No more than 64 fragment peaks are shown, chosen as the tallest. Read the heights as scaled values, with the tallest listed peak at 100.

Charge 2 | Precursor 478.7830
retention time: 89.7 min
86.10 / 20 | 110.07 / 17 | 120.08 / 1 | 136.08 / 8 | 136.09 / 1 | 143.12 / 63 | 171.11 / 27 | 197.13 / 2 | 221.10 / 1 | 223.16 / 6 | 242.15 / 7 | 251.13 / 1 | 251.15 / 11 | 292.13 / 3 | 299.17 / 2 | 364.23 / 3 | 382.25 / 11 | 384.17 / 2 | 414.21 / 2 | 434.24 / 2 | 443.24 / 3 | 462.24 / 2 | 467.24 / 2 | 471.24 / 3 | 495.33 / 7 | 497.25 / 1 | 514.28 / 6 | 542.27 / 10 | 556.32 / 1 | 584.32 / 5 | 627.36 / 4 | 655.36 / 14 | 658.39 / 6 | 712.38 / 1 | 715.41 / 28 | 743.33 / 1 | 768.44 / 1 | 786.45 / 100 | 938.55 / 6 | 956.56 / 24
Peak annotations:
m/z 382.25: y3
m/z 495.33: y4
m/z 658.39: y5
m/z 715.41: y6
m/z 786.45: y7
m/z 171.11: b2
m/z 242.15: b3
m/z 299.17: b4
m/z 462.24: b5
m/z 712.38: b7
m/z 364.23: y3-H2O
m/z 143.12: a2
m/z 434.24: a5
m/z 956.56: prec
m/z 223.16: internal-LH-CO
m/z 251.15: internal-LH
m/z 292.13: internal-AGY
m/z 414.21: internal-YLH
m/z 471.24: internal-GYLH
m/z 86.10: imm(L/I)
m/z 110.07: imm(H)
m/z 136.08: imm(Y)
Candidates, best first: {"GIAGYLHLL": "very strong, 99%"}
Elemental formula: C46H73N11O11; Calculated mass: 955.5491 Da; Intensity explained: 85%; Protein: U3 small nucleolar RNA-associated protein 18 homolog (UTP18, Q9Y5J1); Taxon: Homo sapiens; Residues whose order the peaks leave open: G1-I2

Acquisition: The sample derives from Homo sapiens. Sample details: run type: fraction series; strain: SK-N-MC expressing HLA-A*02:01; material: cells; health: Ewing sarcoma; treatment: untreated; extract: HLA class I peptides (bb7.2 immunoprecipitation); fraction: 10. No protease was used to prepare these peptides. Tandem mass spectra were obtained on Orbitrap Fusion.